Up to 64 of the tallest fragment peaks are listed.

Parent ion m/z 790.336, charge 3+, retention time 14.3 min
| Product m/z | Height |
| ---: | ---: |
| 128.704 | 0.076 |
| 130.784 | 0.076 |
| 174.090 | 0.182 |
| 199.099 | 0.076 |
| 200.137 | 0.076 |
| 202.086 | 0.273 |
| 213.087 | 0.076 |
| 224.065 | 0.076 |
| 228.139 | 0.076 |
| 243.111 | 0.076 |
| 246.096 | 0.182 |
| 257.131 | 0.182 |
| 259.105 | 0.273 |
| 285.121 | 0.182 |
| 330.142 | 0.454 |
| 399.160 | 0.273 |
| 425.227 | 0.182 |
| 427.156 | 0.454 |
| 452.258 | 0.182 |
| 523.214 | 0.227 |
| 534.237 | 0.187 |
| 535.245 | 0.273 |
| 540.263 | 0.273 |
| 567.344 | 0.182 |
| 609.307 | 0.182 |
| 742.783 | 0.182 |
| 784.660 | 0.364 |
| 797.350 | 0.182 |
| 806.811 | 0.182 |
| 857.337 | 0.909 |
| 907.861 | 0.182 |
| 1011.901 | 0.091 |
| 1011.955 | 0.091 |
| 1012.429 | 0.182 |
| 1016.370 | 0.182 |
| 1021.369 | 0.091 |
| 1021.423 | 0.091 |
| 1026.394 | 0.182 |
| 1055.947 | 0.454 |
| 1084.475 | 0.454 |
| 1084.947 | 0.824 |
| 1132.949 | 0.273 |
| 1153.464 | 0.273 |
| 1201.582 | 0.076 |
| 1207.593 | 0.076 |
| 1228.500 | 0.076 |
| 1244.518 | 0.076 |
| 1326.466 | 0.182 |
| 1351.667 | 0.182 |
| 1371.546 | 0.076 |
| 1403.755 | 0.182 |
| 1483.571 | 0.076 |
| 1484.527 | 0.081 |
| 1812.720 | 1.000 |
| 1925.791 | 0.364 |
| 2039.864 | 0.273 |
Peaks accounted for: {"y10": 1153.464, "y14": 1483.571, "y15^2": 806.811, "y16^2": 857.337, "y17": 1812.720, "y18": 1925.791, "y19": 2039.864, "y20^2": 1055.947, "y21^2": 1084.475, "b2": 202.086, "b3": 259.105, "b4": 330.142, "y19-NH3^2": 1011.901, "b5-NH3": 427.156, "a2": 174.090, "precursor-NH3^3": 784.660, "int(GAN)": 243.111}
Hits:
  NSGANIVTEGTGDHGC[Carbamidomethyl]EYMSGGR 90%
Formula: C93H145N31O38S2
Intensity explained: 49%
Bond coverage: 9 of 22
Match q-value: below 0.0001
Residues whose order the peaks leave open: N1-S2, G10-D13, H14-R23

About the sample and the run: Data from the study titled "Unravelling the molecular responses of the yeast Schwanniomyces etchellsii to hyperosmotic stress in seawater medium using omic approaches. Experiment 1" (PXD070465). Recorded for this sample: organism: Schwanniomyces etchellsii; strain: CECT 11406; material: yeast cells. The digesting enzyme was trypsin. Spectra from TripleTOF 6600+.